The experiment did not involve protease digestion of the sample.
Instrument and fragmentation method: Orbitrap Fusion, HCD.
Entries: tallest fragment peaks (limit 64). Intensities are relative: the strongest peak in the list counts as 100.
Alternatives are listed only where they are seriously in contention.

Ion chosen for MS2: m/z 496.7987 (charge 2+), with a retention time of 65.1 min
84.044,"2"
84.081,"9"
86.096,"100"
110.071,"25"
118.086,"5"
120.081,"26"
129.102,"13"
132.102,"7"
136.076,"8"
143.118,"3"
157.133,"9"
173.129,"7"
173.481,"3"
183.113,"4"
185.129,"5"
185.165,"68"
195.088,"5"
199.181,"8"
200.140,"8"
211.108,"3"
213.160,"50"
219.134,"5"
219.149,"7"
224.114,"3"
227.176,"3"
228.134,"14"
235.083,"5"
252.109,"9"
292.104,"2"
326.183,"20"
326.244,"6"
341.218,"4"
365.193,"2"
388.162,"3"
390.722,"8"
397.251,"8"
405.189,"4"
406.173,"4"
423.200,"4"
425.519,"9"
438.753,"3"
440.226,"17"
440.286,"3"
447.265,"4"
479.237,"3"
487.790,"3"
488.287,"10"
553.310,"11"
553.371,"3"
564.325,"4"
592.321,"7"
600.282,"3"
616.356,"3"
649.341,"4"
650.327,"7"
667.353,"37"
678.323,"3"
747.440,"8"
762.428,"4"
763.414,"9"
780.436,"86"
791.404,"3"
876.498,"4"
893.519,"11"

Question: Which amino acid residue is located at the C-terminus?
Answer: L/I, that is, leucine or isoleucine.

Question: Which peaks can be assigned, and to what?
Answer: 86.096 = imm(L/I), 110.071 = imm(H), 132.102 = y1+, 185.165 = a2+, 195.088 = int(HG), 199.181 = int(LL-CO), 200.140 = int(LN-CO), 213.160 = b2+, 224.114 = int(NH-CO), 227.176 = int(LL), 228.134 = int(LN), 252.109 = int(NH), 326.183 = y3+, 326.244 = b3+, 341.218 = int(LLN), 365.193 = int(INH), 390.722 = y7++, 423.200 = y4-NH3+, 438.753 = y8-NH3++, 440.226 = y4+, 440.286 = b4+, 447.265 = y8++, 479.237 = int(NINH), 487.790 = p-H2O++, 488.287 = p-NH3++, 553.310 = y5+, 553.371 = b5+, 650.327 = y6-NH3+, 667.353 = y6+, 763.414 = y7-NH3+, 780.436 = y7+, 876.498 = y8-NH3+, 893.519 = y8+

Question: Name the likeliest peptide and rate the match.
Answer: VLLNINHGL (99%)

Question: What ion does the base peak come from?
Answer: m/z 86.096 is identified as imm(L/I), representing the immonium ion of leucine or isoleucine.